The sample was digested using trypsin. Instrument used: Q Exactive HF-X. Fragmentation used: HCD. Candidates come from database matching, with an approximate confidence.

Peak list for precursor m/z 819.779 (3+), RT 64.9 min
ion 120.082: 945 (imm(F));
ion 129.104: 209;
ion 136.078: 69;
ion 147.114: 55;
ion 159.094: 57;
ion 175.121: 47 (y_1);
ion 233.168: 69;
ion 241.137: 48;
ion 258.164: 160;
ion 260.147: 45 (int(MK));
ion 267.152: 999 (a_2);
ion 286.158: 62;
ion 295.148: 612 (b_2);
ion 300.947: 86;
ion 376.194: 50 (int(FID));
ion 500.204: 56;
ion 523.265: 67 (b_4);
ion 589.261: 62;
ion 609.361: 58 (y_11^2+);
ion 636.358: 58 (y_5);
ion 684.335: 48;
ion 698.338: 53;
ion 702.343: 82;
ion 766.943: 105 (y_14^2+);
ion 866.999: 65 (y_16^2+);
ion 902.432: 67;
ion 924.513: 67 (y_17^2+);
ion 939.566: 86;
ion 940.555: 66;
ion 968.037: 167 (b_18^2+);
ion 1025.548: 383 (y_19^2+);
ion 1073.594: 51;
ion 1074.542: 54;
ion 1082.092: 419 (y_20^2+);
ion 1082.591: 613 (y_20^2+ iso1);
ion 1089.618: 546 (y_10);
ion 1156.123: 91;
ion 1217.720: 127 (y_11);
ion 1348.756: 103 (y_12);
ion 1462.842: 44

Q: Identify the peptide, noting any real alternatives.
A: FFIDSDSIALMKPTAALLNFSR (99%)

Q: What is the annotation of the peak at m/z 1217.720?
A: Peak at m/z 1217.720, assigned y_11: the last 11 residues (KPTAALLNFSR), charge 1+.

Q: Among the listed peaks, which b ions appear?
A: b2, b4 and b18.

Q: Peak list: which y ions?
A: y1, y5, y10, y11, y12, y14, y16, y17, y19 and y20.

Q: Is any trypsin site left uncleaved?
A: It has none.